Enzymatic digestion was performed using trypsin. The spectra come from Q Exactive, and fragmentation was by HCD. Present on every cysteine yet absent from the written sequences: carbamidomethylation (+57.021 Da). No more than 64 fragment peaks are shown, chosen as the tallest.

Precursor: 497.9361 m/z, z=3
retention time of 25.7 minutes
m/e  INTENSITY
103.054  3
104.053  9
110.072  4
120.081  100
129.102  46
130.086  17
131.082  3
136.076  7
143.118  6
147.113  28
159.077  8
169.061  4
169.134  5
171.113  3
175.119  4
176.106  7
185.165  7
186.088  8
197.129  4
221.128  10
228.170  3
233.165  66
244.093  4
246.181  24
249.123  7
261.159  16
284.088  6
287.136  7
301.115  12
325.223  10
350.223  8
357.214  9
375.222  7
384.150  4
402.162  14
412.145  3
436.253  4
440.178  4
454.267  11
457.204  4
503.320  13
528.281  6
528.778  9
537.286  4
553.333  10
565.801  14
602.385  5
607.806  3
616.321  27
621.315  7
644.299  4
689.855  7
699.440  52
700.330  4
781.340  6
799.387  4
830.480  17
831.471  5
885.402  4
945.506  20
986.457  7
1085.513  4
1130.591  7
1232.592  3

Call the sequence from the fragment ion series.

In neutral form, the 3+ precursor at m/z 497.9361 has a mass of 1490.786 Da.

Start at 19.018 (water plus a proton) and follow the y series from the C-terminus:
y1 147.113: +128.095 = K
y2 246.181: +99.068 = V
y3 375.222: +129.041 = E
y4 503.320: +128.098 = K
y5 602.385: +99.065 = V
y6 699.440: +97.055 = P
y7 830.480: +131.040 = M
y8 945.506: +115.026 = D
y10 1130.591: +185.085 = perhaps A + N, or G + Q (order unknown)
From: last y ion; to: whole peptide (MH+); difference: 361.20 = an unresolved gap

Combined: [gap 361.20][gap 185.085]DMPVKEVK. These steps give only the mass of each gap.

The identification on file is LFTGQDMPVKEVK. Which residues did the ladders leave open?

Gap 361.20 -> LFT (361.200)
Gap 185.085 -> GQ (185.080)
Total: 1490.780 Da calculated, 1490.786 Da from the precursor.

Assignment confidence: very strong, 99%
Marked peaks:
147.113	y1
246.181	y2
375.222	y3
503.320	y4
602.385	y5
699.440	y6
350.223	y6++
830.480	y7
945.506	y8
537.286	y9++
1130.591	y10
565.801	y10++
616.321	y11++
689.855	y12++
261.159	b2
129.102	y1-H2O
130.086	y1-NH3
228.170	y2-H2O
357.214	y3-H2O
528.281	y9-H2O++
528.778	y9-NH3++
607.806	y11-NH3++
644.299	b6-H2O
233.165	a2
131.082	int TG-CO
159.077	int TG
169.134	int PV-CO
186.088	int GQ
197.129	int PV
221.128	int FT-CO
244.093	int QD
249.123	int FT
287.136	int TGQ
301.115	int GQD
325.223	int PVK
402.162	int TGQD
454.267	int PVKE
553.333	int PVKEV
104.053	imm. M
120.081	imm. F